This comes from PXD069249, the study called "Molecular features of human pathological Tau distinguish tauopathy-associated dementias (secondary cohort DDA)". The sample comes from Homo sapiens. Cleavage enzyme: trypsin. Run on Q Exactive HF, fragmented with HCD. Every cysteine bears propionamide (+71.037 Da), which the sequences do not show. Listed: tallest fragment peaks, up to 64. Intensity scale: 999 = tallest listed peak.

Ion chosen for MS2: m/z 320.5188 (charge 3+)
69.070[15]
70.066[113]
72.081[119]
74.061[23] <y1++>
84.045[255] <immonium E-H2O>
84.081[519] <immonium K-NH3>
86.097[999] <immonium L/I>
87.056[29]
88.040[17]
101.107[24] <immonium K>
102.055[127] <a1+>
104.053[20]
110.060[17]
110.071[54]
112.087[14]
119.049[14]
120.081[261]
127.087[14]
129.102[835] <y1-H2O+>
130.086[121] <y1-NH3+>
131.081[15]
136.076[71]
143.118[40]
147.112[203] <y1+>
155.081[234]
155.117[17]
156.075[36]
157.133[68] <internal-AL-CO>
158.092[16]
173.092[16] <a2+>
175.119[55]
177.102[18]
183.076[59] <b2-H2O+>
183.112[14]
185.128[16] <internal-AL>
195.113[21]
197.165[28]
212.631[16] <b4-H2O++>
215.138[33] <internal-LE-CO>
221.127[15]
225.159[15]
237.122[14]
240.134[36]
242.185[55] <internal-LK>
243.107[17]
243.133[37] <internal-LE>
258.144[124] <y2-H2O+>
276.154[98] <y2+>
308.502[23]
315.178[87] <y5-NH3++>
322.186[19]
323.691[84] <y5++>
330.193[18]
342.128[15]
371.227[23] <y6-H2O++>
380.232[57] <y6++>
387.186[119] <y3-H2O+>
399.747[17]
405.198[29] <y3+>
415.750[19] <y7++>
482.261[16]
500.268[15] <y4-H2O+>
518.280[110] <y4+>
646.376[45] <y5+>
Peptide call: EALKLEEK
How sure: secure
Elemental formula: C42H74N10O15; Calculated mass: 958.5335 Da; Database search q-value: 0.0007; Source protein: Complement C3 (C3, P01024); Residues: 1592-1599; Order taken from the database: none